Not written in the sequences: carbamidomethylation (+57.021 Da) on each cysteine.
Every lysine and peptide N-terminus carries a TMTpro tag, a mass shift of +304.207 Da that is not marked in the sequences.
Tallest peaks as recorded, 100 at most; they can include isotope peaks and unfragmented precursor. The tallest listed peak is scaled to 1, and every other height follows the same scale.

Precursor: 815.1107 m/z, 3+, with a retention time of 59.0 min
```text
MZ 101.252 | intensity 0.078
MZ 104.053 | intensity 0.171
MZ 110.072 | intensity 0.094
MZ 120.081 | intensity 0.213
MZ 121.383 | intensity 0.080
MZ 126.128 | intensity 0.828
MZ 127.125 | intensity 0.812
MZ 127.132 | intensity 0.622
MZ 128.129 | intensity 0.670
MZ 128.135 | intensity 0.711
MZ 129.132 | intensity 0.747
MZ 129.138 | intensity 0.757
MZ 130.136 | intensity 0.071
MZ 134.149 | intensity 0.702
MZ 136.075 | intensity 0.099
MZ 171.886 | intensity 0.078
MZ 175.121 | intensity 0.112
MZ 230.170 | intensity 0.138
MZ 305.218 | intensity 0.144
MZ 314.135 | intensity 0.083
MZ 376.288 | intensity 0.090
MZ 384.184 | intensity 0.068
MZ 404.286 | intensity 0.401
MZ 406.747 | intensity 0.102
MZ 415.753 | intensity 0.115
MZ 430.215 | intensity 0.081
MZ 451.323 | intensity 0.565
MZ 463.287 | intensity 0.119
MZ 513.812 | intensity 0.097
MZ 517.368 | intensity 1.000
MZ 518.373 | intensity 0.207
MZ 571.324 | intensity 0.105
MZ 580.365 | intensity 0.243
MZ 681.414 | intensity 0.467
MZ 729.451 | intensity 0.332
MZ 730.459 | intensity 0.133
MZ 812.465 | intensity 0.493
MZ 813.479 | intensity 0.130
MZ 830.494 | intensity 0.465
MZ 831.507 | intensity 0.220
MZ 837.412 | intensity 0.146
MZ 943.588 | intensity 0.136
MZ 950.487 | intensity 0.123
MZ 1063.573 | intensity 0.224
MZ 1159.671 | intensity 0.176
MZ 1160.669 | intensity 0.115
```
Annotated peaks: [(517.368, "b2+"), (126.128, "reporter ion"), (127.125, "reporter ion"), (129.138, "reporter ion"), (129.132, "reporter ion"), (128.135, "reporter ion"), (134.149, "reporter ion"), (128.129, "reporter ion"), (127.132, "reporter ion"), (451.323, "y1+"), (812.465, "y4+"), (681.414, "y3+"), (830.494, "b5+"), (404.286, "b1+"), (729.451, "b4+"), (580.365, "y2+"), (518.373, "b2+ isotope"), (1159.671, "b8+"), (104.053, "M immonium"), (305.218, "intact tag"), (943.588, "b6+"), (730.459, "b4+ isotope"), (1160.669, "b8+ isotope"), (376.288, "a1+"), (314.135, "PDT internal"), (130.136, "reporter ion")]
Leading candidate: VIPDTLTDMVNQMTEK 0.99
Modified residues: only the fixed ones; Formula: C93[13C]14H181N21[15N]4O34S2; Precursor mass error: +4.4 ppm; Cleavages seen: 10 of 15; Neutral mass: 2442.310 Da

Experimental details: The sample material stems from Mus musculus. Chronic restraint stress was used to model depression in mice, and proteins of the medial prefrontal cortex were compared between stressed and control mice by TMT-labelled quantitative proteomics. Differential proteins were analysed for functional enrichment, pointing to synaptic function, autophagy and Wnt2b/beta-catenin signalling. Experimental condition: material: medial prefrontal cortex. The peptides come from proteins digested with trypsin. Data were collected on Orbitrap Fusion Lumos.